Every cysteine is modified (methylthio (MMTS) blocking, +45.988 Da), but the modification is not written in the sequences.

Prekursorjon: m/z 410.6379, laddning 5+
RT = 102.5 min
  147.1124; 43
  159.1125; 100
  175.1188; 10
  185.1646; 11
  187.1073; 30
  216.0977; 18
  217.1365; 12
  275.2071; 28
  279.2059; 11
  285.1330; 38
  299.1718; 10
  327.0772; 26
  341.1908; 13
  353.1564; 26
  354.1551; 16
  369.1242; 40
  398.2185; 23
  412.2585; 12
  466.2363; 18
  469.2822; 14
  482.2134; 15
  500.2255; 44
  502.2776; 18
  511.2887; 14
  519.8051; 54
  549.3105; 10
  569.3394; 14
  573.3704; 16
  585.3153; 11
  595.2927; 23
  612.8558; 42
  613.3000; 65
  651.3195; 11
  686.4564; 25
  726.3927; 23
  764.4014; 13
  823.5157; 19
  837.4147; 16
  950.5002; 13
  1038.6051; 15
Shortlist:
* LFHSQIVSVTNHLNALKK (prob. 0.99)
Mods: none
Calculated mass: 2048.1531 Da
Mass error: +0.0 ppm
Backbone bonds with an ion: 11 of 17
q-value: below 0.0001
Source protein: Mitofusin FZO1 (FZO1, P38297)
Position in protein: 164-181
Organism: Saccharomyces cerevisiae
Precursor neutral mass: 2048.153 Da
Order taken from the database: L1-H3, S4-I6, N14-L16
Explained peaks:
y1: 147.1124
y2: 275.2071
y5: 573.3704
y6: 686.4564
y7: 823.5157
y7++: 412.2585
y8++: 469.2822
y9: 1038.6051
y9++: 519.8051
y10++: 569.3394
y11++: 612.8558
b3: 398.2185
b6: 726.3927
y9-NH3++: 511.2887
b5-H2O: 595.2927
internal VS-CO: 159.1125
internal VS: 187.1073
internal SQ: 216.0977
internal FH: 285.1330
internal LNA: 299.1718
internal HSQ: 353.1564
internal HSQI: 466.2363
internal FHSQ: 500.2255

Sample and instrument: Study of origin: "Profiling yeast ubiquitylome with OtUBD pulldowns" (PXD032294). The sample was taken from Saccharomyces cerevisiae. Conditions of this sample: material: whole cell lysate, affinity pulldown eluate; medium: YPD; time: mid-exponential phase. Protein cleavage by trypsin. The instrument in this experiment was Q Exactive.